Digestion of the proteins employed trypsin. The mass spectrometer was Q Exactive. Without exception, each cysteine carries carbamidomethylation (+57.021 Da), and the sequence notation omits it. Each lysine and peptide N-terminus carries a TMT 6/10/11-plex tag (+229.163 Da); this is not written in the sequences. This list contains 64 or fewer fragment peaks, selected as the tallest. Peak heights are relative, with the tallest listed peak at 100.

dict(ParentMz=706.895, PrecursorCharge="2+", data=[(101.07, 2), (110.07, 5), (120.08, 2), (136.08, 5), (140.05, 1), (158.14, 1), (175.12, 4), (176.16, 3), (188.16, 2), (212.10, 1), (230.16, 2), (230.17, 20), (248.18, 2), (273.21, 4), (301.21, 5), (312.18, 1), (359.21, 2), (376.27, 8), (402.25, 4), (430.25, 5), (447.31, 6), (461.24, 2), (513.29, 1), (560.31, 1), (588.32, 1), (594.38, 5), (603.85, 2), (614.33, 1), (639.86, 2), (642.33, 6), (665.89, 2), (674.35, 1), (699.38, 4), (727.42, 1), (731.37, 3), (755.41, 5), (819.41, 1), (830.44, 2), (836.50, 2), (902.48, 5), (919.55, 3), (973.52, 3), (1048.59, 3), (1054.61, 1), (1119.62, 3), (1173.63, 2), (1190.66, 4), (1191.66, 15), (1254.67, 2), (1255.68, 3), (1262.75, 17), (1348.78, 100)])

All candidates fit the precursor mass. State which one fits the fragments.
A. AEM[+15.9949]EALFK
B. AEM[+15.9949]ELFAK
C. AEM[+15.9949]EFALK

Choice B, AEM[+15.9949]ELFAK. Matched b and y ion counts: 4 for A, 7 for B and 4 for C.

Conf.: very high, 99%
Ions assigned:
120.08 → imm. F
273.21 → a1
301.21 → b1
376.27 → y1
402.25 → a2
430.25 → b2
447.31 → y2
513.29 → b3-CH4SO
594.38 → y3
642.33 → b4-CH4SO
755.41 → b5-CH4SO
819.41 → b5
836.50 → y5
902.48 → b6-CH4SO
919.55 → y6-CH4SO
973.52 → b7-CH4SO
1048.59 → y7-CH4SO